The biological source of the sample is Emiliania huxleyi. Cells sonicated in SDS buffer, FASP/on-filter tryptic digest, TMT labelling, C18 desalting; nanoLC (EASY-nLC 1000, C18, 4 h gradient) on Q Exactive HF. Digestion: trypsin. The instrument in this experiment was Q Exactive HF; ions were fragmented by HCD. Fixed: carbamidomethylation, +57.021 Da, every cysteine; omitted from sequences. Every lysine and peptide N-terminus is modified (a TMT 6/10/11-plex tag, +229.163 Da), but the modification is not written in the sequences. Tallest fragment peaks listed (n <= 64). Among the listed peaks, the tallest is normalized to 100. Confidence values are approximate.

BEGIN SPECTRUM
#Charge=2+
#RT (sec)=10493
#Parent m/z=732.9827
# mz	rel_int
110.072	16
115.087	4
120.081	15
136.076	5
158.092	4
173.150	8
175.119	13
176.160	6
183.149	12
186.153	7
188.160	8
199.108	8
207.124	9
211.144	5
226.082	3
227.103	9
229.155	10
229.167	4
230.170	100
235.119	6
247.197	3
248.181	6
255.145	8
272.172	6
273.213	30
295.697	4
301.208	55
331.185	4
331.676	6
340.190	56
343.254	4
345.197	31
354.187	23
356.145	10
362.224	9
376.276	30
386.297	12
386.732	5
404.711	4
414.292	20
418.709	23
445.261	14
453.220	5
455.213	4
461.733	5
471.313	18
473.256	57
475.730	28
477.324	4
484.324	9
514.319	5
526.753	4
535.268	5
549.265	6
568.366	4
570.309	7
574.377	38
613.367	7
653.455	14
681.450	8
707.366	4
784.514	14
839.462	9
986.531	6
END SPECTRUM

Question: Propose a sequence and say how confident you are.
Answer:
* AIGPIPLPTK	0.99

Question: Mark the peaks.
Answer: 376.276 [y1]; 477.324 [y2]; 574.377 [y3]; 784.514 [y5]; 301.208 [b1]; 414.292 [b2]; 471.313 [b3]; 568.366 [b4]; 681.450 [b5]; 273.213 [a1]; 386.297 [a2]; 653.455 [a5]; 230.170 [whole tag]

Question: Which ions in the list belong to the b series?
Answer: b1, b2, b3, b4 and b5.